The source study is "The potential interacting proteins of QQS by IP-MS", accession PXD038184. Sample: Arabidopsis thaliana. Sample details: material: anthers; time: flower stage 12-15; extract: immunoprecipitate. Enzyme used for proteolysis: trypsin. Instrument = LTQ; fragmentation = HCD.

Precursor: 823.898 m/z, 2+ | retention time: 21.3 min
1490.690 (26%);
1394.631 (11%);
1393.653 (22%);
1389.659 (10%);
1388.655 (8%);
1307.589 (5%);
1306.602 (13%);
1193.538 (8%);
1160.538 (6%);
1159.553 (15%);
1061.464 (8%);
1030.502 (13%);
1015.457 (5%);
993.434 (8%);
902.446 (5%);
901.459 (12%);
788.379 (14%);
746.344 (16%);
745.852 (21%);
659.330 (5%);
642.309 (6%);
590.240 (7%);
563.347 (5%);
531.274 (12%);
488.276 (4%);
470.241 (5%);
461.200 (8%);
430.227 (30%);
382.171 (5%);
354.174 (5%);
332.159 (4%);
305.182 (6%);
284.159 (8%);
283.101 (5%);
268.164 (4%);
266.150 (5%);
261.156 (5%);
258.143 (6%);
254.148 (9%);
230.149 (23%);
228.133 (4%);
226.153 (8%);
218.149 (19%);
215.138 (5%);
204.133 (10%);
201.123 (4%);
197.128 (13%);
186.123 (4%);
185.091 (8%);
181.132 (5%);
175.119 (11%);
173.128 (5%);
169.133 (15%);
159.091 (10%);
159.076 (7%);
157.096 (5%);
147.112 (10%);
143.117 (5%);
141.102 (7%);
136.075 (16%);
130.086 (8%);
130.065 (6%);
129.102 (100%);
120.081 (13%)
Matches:
1) [Carbamidomethyl]-VPSFEELEQTPDAK [0.90]
Formula: C72H111N17O27
Share of listed intensity explained: 57%
Bond coverage: 12 of 13
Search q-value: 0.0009
Matched peaks:
* 120.081 = immonium F
* 129.102 = a1
* 130.086 = y1-NH3
* 147.112 = y1
* 157.096 = b1
* 185.091 = PS internal
* 201.123 = y2-NH3
* 218.149 = y2
* 226.153 = a2
* 254.148 = b2
* 332.159 = PSF internal
* 430.227 = y4
* 461.200 = PSFE internal
* 470.241 = b4-H2O
* 531.274 = y5
* 590.240 = PSFEE internal
* 642.309 = y6-NH3
* 659.330 = y6
* 745.852 = y13(2+)
* 788.379 = y7
* 901.459 = y8
* 1030.502 = y9
* 1159.553 = y10
* 1306.602 = y11
* 1393.653 = y12
* 1490.690 = y13